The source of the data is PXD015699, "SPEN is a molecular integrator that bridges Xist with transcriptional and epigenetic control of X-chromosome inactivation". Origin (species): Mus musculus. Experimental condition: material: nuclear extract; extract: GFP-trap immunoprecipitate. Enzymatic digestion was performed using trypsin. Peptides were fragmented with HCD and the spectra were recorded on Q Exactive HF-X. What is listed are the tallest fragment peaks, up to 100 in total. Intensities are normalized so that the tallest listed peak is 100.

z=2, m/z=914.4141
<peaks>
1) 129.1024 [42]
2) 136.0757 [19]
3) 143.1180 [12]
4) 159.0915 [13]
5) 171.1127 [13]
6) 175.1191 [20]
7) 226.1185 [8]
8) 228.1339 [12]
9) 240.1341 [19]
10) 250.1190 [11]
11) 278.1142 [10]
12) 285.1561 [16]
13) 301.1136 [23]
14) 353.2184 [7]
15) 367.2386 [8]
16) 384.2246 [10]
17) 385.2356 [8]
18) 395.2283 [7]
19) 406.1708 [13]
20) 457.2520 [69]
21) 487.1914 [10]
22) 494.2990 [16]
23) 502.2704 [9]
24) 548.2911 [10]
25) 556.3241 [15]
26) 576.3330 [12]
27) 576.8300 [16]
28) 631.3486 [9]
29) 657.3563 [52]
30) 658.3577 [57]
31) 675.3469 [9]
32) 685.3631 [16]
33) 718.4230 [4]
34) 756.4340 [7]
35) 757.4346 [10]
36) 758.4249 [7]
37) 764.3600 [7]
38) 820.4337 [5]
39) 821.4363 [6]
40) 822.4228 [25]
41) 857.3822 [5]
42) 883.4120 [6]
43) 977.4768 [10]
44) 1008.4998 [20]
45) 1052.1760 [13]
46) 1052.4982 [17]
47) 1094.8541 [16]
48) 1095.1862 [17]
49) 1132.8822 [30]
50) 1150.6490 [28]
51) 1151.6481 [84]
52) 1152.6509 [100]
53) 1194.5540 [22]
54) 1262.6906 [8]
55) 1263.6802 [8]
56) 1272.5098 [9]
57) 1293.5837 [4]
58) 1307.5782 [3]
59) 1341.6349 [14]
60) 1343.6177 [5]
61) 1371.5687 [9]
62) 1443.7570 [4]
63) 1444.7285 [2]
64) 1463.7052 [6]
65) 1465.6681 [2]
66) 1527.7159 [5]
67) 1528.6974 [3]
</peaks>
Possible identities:
* DGQWFADWHEVPQGR (prob. 99%)
Modified residues: none
Error: +0.6 ppm
Cleavages seen: 9 of 14
Organism: Mus musculus
Observed mass: 1826.814 Da
Ions assigned: Imm-W = 159.0915 | y1 = 175.1191 | b3 = 301.1136 | y4 = 457.2520 | b4 = 487.1914 | y5 = 556.3241 | y6 = 685.3631 | y12²⁺ = 764.3600 | y7 = 822.4228 | y8 = 1008.4998 | y10 = 1194.5540 | b10 = 1272.5098 | y11 = 1341.6349 | b11 = 1371.5687 | y12 = 1527.7159